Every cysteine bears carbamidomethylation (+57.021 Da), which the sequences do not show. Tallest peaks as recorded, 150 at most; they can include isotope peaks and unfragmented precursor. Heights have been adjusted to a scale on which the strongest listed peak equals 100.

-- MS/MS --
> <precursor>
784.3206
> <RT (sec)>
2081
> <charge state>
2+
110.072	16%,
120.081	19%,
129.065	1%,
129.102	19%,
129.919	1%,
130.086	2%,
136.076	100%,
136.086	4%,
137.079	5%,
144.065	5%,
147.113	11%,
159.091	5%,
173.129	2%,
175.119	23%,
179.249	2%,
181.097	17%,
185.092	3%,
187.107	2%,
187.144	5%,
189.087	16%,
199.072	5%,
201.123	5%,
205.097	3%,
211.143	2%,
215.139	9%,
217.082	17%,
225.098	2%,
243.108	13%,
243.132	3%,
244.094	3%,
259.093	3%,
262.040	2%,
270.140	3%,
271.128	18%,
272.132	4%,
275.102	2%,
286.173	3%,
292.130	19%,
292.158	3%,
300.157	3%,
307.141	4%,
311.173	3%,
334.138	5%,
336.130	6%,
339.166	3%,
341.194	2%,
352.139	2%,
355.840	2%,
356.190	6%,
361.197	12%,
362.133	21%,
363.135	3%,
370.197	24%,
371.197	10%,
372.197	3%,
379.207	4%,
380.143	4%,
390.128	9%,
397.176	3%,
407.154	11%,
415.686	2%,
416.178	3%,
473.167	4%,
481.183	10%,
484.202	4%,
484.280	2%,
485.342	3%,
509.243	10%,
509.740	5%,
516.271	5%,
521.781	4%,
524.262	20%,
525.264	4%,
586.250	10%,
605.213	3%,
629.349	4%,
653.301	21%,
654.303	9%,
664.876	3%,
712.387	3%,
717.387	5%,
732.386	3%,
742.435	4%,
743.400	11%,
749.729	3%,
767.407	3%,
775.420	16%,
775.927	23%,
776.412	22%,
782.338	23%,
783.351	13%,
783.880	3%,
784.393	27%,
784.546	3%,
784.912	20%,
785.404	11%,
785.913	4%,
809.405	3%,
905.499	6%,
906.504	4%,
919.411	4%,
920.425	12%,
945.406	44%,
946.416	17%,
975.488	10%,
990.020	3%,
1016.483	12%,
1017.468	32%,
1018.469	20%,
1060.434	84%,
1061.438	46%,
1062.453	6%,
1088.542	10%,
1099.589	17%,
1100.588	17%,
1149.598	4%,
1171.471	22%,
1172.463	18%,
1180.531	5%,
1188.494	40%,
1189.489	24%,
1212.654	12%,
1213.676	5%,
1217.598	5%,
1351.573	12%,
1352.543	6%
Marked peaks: 175.119 (y(1)+ +R), 361.197 (y(2)+ +W), 524.262 (y(3)+ +Y), 653.301 (y(4)+ +E), 782.338 (y(5)+ +E), 945.406 (y(6)+ +Y), 1060.434 (y(7)+ +D), 1188.494 (y(8)+ +Q), 1351.573 (y(9)+ +Y), 217.082 (b(2)+ +DT), 380.143 (b(3)+ +Y), 1171.471 (y(8)-NH3+), 199.072 (b(2)-H2O+), 362.133 (b(3)-H2O+), 605.213 (b(5)-H2O+), 189.087 (a(2)+), 244.094 (internal QD), 259.093 (internal EE), 292.130 (internal YQ), 407.154 (internal YQD), 136.076 (imm Y), 159.091 (imm W), 137.079 (imm Y M+1), 363.135 (b(3)-H2O+ M+1), 525.264 (y(3)+ M+1), 654.303 (y(4)+ M+1), 946.416 (y(6)+ M+1), 1061.438 (y(7)+ M+1), 1189.489 (y(8)+ M+1)
Possible peptides:
#1 DTYQDYEEYWR | 99%
Modifications: none
Error: +0.2 ppm
Cleavages seen: 9 of 10
Protein: Probable ATP-dependent RNA helicase DDX20 (DDX20, Q9UHI6)
Position in protein: 768-778
Order not shown by the fragments: D1-T2

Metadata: The analysed material came from Homo sapiens. Sample conditions: run type: fraction series; strain: Hep3B; material: cells; health: hepatocellular carcinoma; method: Q Exactive, data-dependent LC-MS/MS; fraction: fraction 20. Which fragmentation method? HCD.